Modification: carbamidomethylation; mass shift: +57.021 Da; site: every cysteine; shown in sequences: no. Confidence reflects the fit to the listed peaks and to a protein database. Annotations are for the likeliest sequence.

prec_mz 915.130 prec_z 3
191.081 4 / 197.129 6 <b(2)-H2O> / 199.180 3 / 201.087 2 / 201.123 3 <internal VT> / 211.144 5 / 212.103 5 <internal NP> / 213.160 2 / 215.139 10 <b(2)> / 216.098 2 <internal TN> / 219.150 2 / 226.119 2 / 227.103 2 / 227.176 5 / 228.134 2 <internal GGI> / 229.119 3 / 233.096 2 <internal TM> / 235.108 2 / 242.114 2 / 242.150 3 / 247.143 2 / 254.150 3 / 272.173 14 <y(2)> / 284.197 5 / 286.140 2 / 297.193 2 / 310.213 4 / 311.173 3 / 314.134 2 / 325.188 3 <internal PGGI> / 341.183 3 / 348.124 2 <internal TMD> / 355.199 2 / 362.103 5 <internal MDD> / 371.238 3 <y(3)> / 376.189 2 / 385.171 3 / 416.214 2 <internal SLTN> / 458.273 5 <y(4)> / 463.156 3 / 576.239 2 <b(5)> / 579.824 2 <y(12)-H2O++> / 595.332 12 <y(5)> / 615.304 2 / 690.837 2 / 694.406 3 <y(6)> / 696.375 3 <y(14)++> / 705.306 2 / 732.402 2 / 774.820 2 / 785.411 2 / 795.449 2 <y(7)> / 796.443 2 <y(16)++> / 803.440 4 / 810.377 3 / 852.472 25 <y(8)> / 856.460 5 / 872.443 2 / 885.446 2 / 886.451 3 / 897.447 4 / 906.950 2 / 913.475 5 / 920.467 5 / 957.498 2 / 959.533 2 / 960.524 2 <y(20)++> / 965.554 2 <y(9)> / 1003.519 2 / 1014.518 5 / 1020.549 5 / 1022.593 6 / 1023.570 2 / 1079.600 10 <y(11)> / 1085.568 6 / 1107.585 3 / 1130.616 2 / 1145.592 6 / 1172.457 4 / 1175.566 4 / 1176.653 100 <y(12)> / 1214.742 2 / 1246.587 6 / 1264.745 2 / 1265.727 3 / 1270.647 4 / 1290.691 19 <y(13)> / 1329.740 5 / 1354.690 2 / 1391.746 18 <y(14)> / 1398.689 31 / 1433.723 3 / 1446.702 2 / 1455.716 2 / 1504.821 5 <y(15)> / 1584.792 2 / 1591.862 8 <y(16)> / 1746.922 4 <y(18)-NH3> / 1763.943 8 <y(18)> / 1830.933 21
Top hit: LTMDDFTGVTASLTNPGGIGTVHSVPR
Confidence: confident, 99%
Chemical formula: C118H191N33O40S; Theoretical neutral mass: 2742.3647 Da; Bonds covered: 18 of 26; Protein match: Multifunctional 2-oxoglutarate metabolism enzyme (kgd, A0ABY3YYC2); Species: Streptomyces rimosus; Measured neutral mass: 2742.368 Da; Stretches of unproven order: L1-T2, M3-D5, F6-T7, G8-V9, T10-A11, P26-R27

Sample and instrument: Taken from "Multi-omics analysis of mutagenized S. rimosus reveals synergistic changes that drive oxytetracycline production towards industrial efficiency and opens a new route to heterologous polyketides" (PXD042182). Sampled organism(s): Streptomyces rimosus subsp. rimosus. Conditions of this sample: material: cells. Proteins were subjected to digestion with trypsin. The instrument used was Q Exactive HF. The peak lists were processed by MaxQuant, which moves fragments of known charge to their 1+ m/z.